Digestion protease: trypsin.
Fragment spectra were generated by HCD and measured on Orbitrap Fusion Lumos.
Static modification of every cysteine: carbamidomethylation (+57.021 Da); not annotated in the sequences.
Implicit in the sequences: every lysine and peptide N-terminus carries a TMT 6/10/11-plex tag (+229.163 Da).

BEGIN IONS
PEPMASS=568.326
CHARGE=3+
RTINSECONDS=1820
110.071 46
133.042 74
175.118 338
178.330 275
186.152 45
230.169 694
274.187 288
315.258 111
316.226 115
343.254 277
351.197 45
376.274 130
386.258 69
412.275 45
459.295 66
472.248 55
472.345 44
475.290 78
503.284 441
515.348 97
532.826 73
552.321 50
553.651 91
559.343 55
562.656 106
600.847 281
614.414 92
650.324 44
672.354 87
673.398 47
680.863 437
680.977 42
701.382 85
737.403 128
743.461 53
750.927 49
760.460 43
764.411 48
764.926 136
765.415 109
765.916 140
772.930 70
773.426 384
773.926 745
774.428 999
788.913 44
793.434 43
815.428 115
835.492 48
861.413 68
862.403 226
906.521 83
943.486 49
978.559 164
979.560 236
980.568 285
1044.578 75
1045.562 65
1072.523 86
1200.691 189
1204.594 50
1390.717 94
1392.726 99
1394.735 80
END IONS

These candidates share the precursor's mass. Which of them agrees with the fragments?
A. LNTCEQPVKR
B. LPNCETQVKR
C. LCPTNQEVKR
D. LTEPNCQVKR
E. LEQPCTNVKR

C
The counts of b and y ions that match are 6 for A, 6 for B, 13 for C, 6 for D and 7 for E.

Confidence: confident, 99%
Identified fragments:
m/z 175.12: y1
m/z 316.23: y3 2+
m/z 552.32: y7 2+
m/z 1200.69: y8
m/z 600.85: y8 2+
m/z 680.86: y9 2+
m/z 343.25: b1
m/z 503.28: b2
m/z 701.38: b4
m/z 815.43: b5
m/z 943.49: b6
m/z 1072.52: b7
m/z 764.93: b9 2+
m/z 515.35: y2-NH3
m/z 614.41: y3-NH3
m/z 743.46: y4-NH3
m/z 672.35: y9-NH3 2+
m/z 315.26: a1
m/z 475.29: a2
m/z 562.66: precursor-NH3 3+
m/z 133.04: imm(C(cam))
m/z 230.17: whole tag